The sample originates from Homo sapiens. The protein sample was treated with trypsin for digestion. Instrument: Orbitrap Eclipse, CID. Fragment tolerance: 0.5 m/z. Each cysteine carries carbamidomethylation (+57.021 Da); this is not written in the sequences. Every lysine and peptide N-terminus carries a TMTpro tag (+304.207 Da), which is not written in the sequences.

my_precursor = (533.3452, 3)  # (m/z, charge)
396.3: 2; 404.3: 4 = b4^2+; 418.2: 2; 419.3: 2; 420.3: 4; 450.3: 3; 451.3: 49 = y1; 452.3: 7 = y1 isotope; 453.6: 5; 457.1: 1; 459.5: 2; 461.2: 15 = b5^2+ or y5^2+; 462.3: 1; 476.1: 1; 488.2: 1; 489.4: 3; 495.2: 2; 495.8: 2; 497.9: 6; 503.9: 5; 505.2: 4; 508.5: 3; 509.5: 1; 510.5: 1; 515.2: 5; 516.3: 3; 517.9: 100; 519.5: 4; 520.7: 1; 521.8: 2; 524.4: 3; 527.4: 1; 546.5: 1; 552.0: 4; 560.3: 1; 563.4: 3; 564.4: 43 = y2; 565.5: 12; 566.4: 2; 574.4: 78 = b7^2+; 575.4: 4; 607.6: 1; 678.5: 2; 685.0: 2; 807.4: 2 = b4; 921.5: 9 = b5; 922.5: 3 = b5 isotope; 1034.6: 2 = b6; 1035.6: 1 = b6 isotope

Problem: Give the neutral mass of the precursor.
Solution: Result 1597.014 Da; calc: (m/z − 1.00728) × 3.

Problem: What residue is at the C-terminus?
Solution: Lysine, symbol K.

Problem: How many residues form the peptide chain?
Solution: Peptide length = 8 residues.

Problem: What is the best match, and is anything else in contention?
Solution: LFLENLIK - 95%

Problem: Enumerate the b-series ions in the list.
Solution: b4, b5, b6 and b7.

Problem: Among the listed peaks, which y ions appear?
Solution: y1 and y2.

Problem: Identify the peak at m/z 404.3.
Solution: The peak at m/z 404.3 is b4^2+: the first 4 residues (LFLE), charge 2+.